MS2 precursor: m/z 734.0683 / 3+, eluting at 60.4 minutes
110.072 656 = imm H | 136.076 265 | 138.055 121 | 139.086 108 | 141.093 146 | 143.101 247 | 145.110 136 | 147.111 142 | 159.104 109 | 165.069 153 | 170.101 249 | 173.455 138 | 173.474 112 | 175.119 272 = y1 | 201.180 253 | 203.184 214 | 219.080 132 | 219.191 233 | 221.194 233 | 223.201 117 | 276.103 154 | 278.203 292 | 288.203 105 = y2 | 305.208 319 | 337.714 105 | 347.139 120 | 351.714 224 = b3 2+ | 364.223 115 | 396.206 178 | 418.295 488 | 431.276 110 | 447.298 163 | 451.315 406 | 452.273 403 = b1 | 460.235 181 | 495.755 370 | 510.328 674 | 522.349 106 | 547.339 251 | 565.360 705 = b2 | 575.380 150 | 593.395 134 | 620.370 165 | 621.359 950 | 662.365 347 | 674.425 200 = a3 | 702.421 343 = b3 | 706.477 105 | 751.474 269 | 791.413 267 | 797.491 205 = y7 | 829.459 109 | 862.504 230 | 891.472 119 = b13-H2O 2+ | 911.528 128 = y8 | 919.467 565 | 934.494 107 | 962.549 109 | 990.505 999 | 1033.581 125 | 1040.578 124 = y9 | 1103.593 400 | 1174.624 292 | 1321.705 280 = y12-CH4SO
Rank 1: [iTRAQ8plex]-FLHIPTM[Oxidation]ENGPELILR, probability 99%
PTMs: an iTRAQ 8-plex tag on the N-terminus and oxidation on M7
Share of listed intensity explained: 23%
Backbone bonds with an ion: 8 of 15
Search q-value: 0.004
Protein's organism: Sus scrofa

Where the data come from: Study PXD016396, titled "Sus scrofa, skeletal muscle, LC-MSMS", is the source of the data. Organism(s): Sus scrofa domesticus. Experimental condition: run type: fraction series; strain: Duroc x Landrace x Large White crossbred; material: longissimus dorsi skeletal muscle; multiplexed diets: control (1.31% lysine), lysine deficiency (0.83% lysine), lysine rescue, pooled reference; fraction: 8. The protease used was trypsin. Measured on Orbitrap Fusion (HCD).